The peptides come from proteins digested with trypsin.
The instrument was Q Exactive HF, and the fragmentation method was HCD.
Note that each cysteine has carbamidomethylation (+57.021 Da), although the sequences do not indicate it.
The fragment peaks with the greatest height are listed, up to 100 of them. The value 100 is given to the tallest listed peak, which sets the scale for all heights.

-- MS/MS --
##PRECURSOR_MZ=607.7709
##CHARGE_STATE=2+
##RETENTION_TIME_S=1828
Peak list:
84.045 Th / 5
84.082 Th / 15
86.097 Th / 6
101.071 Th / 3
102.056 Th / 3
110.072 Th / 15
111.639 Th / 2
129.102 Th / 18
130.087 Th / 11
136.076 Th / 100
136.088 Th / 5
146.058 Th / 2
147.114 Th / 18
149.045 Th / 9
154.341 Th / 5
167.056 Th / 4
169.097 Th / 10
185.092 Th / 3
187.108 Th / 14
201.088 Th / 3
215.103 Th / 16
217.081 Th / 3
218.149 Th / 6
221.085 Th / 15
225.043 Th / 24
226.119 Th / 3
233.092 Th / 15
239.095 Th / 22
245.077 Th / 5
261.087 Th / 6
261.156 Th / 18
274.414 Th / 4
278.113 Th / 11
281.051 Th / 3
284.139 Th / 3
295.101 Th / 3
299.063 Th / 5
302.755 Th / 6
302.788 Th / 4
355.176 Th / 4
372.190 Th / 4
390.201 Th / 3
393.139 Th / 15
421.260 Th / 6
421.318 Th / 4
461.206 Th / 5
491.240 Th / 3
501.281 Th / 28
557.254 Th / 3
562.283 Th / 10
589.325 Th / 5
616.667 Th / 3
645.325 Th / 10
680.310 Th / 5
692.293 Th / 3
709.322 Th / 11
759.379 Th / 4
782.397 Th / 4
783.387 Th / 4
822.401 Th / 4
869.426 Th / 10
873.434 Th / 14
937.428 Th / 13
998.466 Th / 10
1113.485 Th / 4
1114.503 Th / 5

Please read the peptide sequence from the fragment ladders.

Since the precursor at m/z 607.7709 has charge 2+, its neutral mass is 1213.527 Da.

We read the y series from the C-terminus, starting from water plus a proton (19.018):
y1 147.114: +128.096 = K
y2 261.156: +114.042 = N
y3 390.201: +129.045 = E
y5 562.283: +172.082 = possibly A + T
y6 709.322: +147.039 = M(+15.99)
y7 822.401: +113.079 = L/I
y8 937.428: +115.027 = D
Gap between the last y ion and the whole peptide (MH+): 277.11 = possibly N + Y

In the b series, reading runs from the N-terminus and begins at a proton (1.007):
b2 278.113: +277.106 = possibly N + Y
b3 393.139: +115.026 = D

That gives [277.106 Da]DLM(ox)[172.082 Da]ENK; these steps do not settle the rest. L stands for leucine or isoleucine, which have the same mass.

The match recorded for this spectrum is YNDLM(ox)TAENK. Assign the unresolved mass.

- YN: calculated 277.106, observed 277.106
- TA: calculated 172.085, observed 172.082
Total: 1213.529 Da calculated, 1213.527 Da from the precursor.

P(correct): 99%
Matched peaks: immonium Y at 136.076; y1-H2O at 129.102; y1 at 147.114; y2 at 261.156; b3 at 393.139; immonium K-NH3 at 84.082; y8-CH4SO at 873.434; y8 at 937.428; y6 at 709.322; b2 at 278.113; y1-NH3 at 130.087; y5 at 562.283; y6-CH4SO at 645.325; b2-NH3 at 261.087; immonium L/I at 86.097; immonium E-H2O at 84.045; y7 at 822.401; y3-H2O at 372.190; immonium E at 102.056; y6-NH3 at 692.293; y3 at 390.201
Probable co-eluting peptide: VDESGSHPWAK, 2+, precursor 606.79. Ions: b2 at 215.103; y2 at 218.149; y4 at 501.281; y7 at 782.397; y8 at 869.426; y9 at 998.466